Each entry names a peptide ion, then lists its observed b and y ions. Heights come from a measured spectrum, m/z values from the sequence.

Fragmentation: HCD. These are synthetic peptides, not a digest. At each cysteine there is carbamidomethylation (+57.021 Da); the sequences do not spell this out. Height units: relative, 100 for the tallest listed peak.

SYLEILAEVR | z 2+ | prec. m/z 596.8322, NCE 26
175.119 10 y1+
251.103 81 b2+
274.187 17 y2+
364.187 33 b3+
403.230 17 y3+
471.785 7 y8++
474.267 62 y4+
493.229 45 b4+
587.351 81 y5+
606.313 14 b5+
700.435 81 y6+
719.397 3 b6+
829.478 100 y7+
942.562 84 y8+

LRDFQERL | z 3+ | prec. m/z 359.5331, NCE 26
132.102 10 y1+
193.113 13 b3++
270.192 12 b2+
288.203 24 y2+
330.677 1 b5++
385.219 90 b3+
417.246 100 y3+
473.249 7 b7++
482.254 29 y7++
532.288 36 b4+
545.304 35 y4+
660.346 4 b5+

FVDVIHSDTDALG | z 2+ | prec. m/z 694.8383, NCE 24
189.123 27 y2+
247.144 14 b2+
260.160 2 y3+
362.171 5 b3+
461.239 3 b4+
565.262 26 b10++
600.780 39 b11++
657.322 8 b12++
711.382 2 b6+
798.414 2 b7+
815.353 1 y8+
913.441 2 b8+
928.437 3 y9+
1014.489 2 b9+
1027.505 2 y10+
1129.516 14 b10+
1142.532 11 y11+
1200.553 100 b11+

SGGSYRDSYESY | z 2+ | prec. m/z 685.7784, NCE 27
145.061 7 b2+
182.081 45 y1+
202.082 2 b3+
269.113 68 y2+
289.114 3 b4+
551.725 7 b10++
595.241 5 b11++
608.279 3 b6+
723.306 6 b7+
810.338 13 b8+
973.401 38 b9+
1082.443 5 y8+
1102.444 100 b10+
1189.476 22 b11+
1226.496 5 y10+

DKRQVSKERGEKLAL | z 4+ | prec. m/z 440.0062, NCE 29
132.102 44 y1+
203.139 22 y2+
400.230 78 b3+
481.267 33 b12+++
505.298 44 y13+++
518.962 56 b13+++
522.314 22 y9++
542.641 100 b14+++
565.830 44 y10++
721.397 22 b12++